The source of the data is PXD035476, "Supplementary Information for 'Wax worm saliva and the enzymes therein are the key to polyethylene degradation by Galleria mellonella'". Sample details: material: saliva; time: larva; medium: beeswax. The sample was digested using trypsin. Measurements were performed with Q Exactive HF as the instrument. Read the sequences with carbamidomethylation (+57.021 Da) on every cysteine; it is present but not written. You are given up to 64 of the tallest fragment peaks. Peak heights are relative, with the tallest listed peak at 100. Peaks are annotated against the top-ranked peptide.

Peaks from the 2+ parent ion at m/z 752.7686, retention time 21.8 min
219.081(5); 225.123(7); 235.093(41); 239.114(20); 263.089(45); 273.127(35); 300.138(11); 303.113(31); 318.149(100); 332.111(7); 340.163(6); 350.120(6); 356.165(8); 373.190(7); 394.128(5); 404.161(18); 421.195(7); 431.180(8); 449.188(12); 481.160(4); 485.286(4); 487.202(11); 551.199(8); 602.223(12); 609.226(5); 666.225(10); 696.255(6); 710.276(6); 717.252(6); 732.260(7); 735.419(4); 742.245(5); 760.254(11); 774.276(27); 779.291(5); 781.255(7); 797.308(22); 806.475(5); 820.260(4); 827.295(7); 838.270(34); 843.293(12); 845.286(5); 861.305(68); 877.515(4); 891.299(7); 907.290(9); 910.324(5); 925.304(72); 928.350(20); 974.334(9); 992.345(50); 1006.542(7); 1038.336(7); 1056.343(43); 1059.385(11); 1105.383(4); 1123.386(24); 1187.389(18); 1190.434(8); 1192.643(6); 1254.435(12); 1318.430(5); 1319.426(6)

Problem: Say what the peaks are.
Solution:
m/z 303.113: y_2 +HM[Oxidation]
m/z 404.161: y_3 +T
m/z 551.199: y_4 +M[Oxidation]
m/z 666.225: y_5 +D
m/z 781.255: y_6 +D
m/z 838.270: y_7 +G
m/z 925.304: y_8 +S
m/z 1056.343: y_9 +M
m/z 1187.389: y_10 +M
m/z 1318.430: y_11 +M
m/z 318.149: b_3 +SVM
m/z 449.188: b_4 +M
m/z 239.114: y_2-CH4SO
m/z 340.163: y_3-CH4SO
m/z 487.202: y_4-CH4SO
m/z 602.223: y_5-CH4SO
m/z 717.252: y_6-CH4SO
m/z 774.276: y_7-CH4SO
m/z 820.260: y_7-H2O
m/z 861.305: y_8-CH4SO
m/z 907.290: y_8-H2O
m/z 992.345: y_9-CH4SO
m/z 1038.336: y_9-H2O
m/z 1123.386: y_10-CH4SO
m/z 1254.435: y_11-CH4SO
m/z 300.138: b_3-H2O
m/z 431.180: b_4-H2O
m/z 421.195: a_4
m/z 332.111: internal MMS-H2O
m/z 350.120: internal MMS
m/z 394.128: internal MMM
m/z 481.160: internal MMMS
m/z 1319.426: y_11 isotope

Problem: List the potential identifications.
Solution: SVMMMSGDDM[Oxidation]THM[Oxidation] (confidence 99%)

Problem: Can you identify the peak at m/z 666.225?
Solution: m/z 666.225, ion y_5, the last 5 residues (DMTHM), charge 1+.